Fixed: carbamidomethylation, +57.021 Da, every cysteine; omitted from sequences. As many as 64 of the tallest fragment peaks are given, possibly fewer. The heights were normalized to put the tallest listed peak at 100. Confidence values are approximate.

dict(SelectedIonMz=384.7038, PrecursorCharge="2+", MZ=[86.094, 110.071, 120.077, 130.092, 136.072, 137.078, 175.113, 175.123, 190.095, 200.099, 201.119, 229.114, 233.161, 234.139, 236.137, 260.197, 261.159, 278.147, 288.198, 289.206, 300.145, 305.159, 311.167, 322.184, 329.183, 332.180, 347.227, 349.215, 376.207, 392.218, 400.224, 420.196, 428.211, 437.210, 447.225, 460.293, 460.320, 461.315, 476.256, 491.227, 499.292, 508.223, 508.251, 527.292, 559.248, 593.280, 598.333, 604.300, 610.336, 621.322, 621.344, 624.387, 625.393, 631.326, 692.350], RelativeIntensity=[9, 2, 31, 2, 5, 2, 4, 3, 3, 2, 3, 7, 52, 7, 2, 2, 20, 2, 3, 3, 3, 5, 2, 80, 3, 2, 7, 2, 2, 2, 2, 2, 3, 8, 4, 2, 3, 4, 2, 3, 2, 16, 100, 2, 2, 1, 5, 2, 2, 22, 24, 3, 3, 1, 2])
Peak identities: none
ID: none found

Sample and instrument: organism=Homo sapiens. Tryptic digest of 4 µg cell lysate injected directly onto a 2 m, 100 µm i.d. monolithic silica C18 capillary column; 8 h gradient at 500 nL/min; TripleTOF 5600. Experimental condition: strain: 201B7 induced pluripotent stem cell line (passage 32); material: cell lysate tryptic digest. The peptides come from proteins digested with trypsin. Tandem mass spectra were obtained on TripleTOF 5600.